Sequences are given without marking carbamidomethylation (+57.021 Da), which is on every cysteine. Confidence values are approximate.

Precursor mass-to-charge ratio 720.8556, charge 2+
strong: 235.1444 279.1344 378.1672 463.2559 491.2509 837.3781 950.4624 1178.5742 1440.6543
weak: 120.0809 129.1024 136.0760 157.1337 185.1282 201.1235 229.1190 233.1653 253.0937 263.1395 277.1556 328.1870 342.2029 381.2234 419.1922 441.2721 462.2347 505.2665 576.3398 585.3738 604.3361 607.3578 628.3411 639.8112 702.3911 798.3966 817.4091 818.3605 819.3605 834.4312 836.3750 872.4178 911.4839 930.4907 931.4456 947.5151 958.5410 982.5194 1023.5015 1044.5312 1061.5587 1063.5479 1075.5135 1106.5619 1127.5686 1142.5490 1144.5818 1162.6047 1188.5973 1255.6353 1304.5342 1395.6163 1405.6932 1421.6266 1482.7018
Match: YVDILPYDYNR[Label:13C(6)15N(4)] (prob. 99%)
Elemental formula: C61[13C]6H95N11[15N]4O20
Cleavages seen: 7 of 10
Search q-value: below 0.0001
Observed mass: 1439.697 Da
Order not fixed by the main ion series: Y1-V2, P6-D8
Fragment assignments: 136.0760 imm Y | 185.1282 y(1) | 201.1235 internal DI-CO | 229.1190 internal DI | 235.1444 a(2) | 263.1395 b(2) | 328.1870 internal VDI | 342.2029 internal DIL | 378.1672 b(3) | 419.1922 y(6)++ | 441.2721 internal VDIL | 462.2347 y(3) | 463.2559 a(4) | 491.2509 b(4) | 576.3398 a(5) | 604.3361 b(5) | 819.3605 y(6)-H2O | 837.3781 y(6) | 950.4624 y(7) | 1063.5479 y(8) | 1142.5490 b(9) | 1178.5742 y(9)

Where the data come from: Species: Homo sapiens. The sample: strain: Jurkat T cells with heavy-labelled Raji B cells; material: PD-1-OST affinity-purified complexes from cell lysate; extract: Strep-Tactin affinity purification. The peptides result from digestion with trypsin. Which instrument? Orbitrap Fusion Lumos. Where isotope peaks gave a fragment's charge, it was converted to its singly charged m/z.